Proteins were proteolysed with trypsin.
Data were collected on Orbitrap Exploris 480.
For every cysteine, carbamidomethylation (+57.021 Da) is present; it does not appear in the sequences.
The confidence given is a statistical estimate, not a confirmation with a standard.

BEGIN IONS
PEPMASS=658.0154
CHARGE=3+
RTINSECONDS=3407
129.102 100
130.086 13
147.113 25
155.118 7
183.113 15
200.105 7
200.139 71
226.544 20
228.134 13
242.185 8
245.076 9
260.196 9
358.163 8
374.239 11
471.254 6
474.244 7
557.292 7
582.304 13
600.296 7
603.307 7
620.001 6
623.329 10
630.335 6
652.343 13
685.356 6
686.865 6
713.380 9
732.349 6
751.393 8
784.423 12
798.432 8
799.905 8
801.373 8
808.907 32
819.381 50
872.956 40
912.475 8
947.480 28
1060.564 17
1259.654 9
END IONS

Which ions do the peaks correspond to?
129.10 y1-H2O, 130.09 y1-NH3, 147.11 y1, 200.14 a2, 228.13 b2, 242.19 y2-H2O, 245.08 int. DE, 260.20 y2, 358.16 y6-NH3²⁺, 374.24 y3, 471.25 b4, 474.24 y8²⁺, 582.30 y15³⁺, 600.30 b5, 603.31 y5, 620.00 y16³⁺, 630.34 y11²⁺, 652.34 precursor-NH3³⁺, 713.38 b6, 732.35 y6, 751.39 y13²⁺, 784.42 b7, 799.91 b14²⁺, 801.37 y7-H2O, 808.91 y14²⁺, 819.38 y7, 872.96 y15²⁺, 912.48 b8, 947.48 y8, 1060.56 y9, 1259.65 y11

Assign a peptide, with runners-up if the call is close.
{"NLKDELAQLKSENDNLK": "confident"}